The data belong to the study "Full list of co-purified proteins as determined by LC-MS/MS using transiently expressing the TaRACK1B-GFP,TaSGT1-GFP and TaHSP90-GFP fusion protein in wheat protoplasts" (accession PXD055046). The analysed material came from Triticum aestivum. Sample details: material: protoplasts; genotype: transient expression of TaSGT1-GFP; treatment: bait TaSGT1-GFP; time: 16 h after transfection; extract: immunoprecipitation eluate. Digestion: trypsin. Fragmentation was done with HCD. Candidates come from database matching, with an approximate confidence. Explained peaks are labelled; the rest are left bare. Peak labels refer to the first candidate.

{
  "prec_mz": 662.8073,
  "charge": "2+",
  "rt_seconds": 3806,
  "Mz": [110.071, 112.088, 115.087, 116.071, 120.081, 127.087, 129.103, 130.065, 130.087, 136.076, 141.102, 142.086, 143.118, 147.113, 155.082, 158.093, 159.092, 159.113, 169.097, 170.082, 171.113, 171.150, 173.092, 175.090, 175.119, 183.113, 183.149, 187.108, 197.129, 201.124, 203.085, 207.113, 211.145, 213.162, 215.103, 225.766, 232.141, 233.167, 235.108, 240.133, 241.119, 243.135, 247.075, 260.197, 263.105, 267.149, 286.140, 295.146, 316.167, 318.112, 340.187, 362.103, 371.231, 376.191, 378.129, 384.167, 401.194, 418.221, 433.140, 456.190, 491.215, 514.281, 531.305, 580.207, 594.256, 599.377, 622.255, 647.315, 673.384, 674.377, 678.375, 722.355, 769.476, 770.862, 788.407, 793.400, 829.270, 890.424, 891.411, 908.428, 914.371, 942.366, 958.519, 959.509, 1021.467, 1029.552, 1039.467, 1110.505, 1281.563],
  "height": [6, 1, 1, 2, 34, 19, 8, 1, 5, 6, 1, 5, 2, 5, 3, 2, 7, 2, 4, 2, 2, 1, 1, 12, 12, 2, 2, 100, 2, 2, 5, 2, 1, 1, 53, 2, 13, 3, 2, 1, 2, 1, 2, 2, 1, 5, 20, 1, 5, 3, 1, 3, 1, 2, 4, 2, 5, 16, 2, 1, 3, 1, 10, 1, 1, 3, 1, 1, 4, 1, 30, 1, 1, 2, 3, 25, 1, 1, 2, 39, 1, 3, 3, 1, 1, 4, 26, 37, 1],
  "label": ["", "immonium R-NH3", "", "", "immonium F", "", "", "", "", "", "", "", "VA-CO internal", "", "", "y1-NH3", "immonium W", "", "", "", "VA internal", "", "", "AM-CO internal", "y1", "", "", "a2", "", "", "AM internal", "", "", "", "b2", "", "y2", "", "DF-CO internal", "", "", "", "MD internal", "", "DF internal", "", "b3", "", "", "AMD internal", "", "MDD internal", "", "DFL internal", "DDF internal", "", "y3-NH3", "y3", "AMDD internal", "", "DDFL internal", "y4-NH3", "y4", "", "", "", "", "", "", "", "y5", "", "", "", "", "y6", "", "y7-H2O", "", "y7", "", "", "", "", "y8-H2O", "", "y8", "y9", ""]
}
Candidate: DVAMDDFLWGR
Assignment confidence: 0.90
Other contenders: none close
Molecular formula: C59H85N15O18S
Calculated monoisotopic mass: 1323.5918 Da
Neutral mass: 1323.600 Da
Order not fixed by the main ion series: D1-V2